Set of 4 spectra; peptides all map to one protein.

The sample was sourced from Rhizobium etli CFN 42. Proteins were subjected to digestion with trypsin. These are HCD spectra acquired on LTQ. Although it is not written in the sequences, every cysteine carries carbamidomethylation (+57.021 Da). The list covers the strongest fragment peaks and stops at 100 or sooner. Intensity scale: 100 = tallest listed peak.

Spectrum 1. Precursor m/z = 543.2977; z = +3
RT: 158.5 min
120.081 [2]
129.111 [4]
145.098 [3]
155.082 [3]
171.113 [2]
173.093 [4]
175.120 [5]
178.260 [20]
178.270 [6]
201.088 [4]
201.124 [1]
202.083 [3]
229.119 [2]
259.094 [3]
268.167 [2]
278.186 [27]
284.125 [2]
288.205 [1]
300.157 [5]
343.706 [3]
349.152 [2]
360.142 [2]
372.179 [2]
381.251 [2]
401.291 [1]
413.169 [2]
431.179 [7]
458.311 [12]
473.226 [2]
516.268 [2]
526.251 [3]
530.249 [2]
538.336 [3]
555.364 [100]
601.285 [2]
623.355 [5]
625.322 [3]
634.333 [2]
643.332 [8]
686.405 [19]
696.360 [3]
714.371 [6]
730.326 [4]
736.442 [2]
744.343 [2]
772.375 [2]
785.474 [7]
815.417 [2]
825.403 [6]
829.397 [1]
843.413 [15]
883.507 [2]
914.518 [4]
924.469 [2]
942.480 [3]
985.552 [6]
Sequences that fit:
* ATEEIVAEVMPGIIR	99%
Peaks accounted for: y1 +R 175.120, y2 +I 288.205, y3 +I 401.291, y4 +G 458.311, y5 +P 555.364, y5++ 278.186, y6 +M 686.405, y6++ 343.706, y7 +V 785.474, y8 +E 914.518, y9 +A 985.552, b2 +AT 173.093, b4 +EE 431.179, b6 +IV 643.332, b7 +A 714.371, b8 +E 843.413, b9 +V 942.480, y5-NH3 538.336, b2-H2O 155.082, b3-H2O 284.125, b4-H2O 413.169, b5-H2O 526.251, b6-H2O 625.322, b7-H2O 696.360, b8-H2O 825.403, b9-H2O 924.469, a2 145.098, a8 815.417, int. VA 171.113, int. AE 201.088, int. EV-CO 201.124, int. EV 229.119, int. EE 259.094, int. PGI 268.167, int. VAE 300.157, int. TEE 360.142, int. EEI 372.179, int. PGII 381.251, int. TEEI 473.226

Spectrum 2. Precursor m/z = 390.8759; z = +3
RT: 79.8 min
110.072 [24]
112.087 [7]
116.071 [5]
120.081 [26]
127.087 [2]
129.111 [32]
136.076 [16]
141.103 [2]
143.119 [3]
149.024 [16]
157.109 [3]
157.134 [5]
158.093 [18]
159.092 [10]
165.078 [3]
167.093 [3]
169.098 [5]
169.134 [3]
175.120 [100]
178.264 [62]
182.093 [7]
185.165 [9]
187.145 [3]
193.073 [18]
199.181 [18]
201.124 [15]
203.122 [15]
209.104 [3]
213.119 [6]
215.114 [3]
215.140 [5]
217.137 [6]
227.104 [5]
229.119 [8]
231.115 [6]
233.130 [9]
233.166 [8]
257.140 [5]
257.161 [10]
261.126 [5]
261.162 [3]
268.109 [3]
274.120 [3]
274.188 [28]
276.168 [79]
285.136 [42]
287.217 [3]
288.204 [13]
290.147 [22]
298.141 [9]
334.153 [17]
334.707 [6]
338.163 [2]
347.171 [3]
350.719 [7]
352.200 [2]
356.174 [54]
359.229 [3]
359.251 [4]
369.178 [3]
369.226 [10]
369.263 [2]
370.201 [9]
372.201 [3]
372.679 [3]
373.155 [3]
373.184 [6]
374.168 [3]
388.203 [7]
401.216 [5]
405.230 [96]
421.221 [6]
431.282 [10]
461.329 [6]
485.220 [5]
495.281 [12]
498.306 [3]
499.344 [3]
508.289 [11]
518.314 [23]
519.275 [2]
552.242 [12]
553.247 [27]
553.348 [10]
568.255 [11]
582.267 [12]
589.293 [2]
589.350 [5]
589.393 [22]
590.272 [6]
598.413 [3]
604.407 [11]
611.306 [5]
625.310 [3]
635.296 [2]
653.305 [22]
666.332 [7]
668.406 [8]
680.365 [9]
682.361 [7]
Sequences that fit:
* FHAPEAIMVR	99%
Peaks accounted for: y1 +R 175.120, y2 +V 274.188, y3 +M 405.230, y4 +I 518.314, y5 +A 589.350, b2 +FH 285.136, b3 +A 356.174, b5 +PE 582.267, b6 +A 653.305, y1-H2O 157.109, y1-NH3 158.093, y2-NH3 257.161, y3-NH3 388.203, b3-H2O 338.163, b6-H2O 635.296, a2 257.140, a6 625.310, int. APE 298.141, int. APEA 369.178, Imm-H 110.072, Imm-R-NH3 112.087, Imm-F 120.081

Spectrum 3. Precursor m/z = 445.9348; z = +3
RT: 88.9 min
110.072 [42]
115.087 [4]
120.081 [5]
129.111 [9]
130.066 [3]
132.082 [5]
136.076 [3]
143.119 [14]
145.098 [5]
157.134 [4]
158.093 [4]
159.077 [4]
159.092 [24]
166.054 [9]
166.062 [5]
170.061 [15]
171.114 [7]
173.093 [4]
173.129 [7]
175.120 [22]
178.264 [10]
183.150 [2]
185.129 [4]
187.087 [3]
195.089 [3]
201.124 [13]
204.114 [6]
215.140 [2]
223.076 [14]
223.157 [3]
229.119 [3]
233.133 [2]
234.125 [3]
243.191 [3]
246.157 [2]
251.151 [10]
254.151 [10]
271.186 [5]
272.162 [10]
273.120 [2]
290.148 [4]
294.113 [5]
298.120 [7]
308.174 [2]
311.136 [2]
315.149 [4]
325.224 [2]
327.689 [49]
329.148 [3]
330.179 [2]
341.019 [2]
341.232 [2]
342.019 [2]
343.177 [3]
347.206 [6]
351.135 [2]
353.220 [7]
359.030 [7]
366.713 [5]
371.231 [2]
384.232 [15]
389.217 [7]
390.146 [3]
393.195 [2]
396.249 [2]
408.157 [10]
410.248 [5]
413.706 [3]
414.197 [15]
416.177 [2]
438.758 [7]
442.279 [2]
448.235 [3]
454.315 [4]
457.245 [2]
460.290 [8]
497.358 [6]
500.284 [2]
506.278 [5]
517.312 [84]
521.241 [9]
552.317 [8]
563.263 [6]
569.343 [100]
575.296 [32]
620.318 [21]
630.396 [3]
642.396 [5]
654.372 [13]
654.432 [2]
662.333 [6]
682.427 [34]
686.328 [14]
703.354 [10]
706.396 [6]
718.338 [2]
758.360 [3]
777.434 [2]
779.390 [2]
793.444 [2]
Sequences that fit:
* RLALDIHGLTAR	99%
Peaks accounted for: y1 +R 175.120, y2 +A 246.157, y3 +T 347.206, y4 +L 460.290, y5 +G 517.312, y6 +H 654.372, y6++ 327.689, y7++ +I 384.232, b3 +RLA 341.232, b4 +L 454.315, b5 +D 569.343, b6 +I 682.427, b7++ +H 410.248, b8++ +G 438.758, y1-NH3 158.093, y3-NH3 330.179, y4-H2O 442.279, y5-NH3 500.284, b5-NH3 552.317, a6 654.432, int. GL-CO 143.119, int. TA-CO 145.098, int. LA-CO 157.134, int. GL 171.114, int. TA 173.093, int. LA 185.129, int. HG 195.089, int. LD-CO 201.124, int. LT 215.140, int. IH-CO 223.157, int. LD 229.119, int. IH 251.151, int. GLT-H2O 254.151, int. GLT 272.162, int. IHG 308.174, Imm-H 110.072

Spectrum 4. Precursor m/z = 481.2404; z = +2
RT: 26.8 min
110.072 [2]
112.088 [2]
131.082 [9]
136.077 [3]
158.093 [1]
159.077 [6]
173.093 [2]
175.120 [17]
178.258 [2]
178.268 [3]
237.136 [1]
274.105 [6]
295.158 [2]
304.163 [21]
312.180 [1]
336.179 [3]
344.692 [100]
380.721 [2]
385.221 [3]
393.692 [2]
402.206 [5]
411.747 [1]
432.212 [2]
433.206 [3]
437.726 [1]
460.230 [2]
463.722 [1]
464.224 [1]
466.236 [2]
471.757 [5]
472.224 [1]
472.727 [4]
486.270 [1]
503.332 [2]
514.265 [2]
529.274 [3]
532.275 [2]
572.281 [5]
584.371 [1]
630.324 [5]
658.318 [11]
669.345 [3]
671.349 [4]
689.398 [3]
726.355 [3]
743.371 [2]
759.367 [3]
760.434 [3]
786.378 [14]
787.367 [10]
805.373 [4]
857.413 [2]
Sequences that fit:
* SADVREER	99%
Peaks accounted for: y1 +R 175.120, y2 +E 304.163, y3 +E 433.206, y4++ +R 295.158, y5++ +V 344.692, y6++ +D 402.206, y7++ +A 437.726, b2 +SA 159.077, b3 +D 274.105, b5 +VR 529.274, b6 +E 658.318, b7 +E 787.367, y1-NH3 158.093, y4-NH3 572.281, y5-NH3 671.349, y5-NH3++ 336.179, y6-NH3 786.378, y6-NH3++ 393.692, y7-NH3 857.413, a2 131.082, a6 630.324, a7 759.367, parent-NH3++ 472.727, int. VRE 385.221, int. VREE 514.265, Imm-R-NH3 112.088

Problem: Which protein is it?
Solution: Glycine--tRNA ligase beta subunit (glyS, Q2KBT5).

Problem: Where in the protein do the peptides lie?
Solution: RLALDIHGLTAR (51-62), SADVREER (63-70), ATEEIVAEVMPGIIR (119-133), FHAPEAIMVR (194-203).

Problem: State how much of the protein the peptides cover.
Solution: The sequence coverage is 45 of 704 residues, equal to 6%.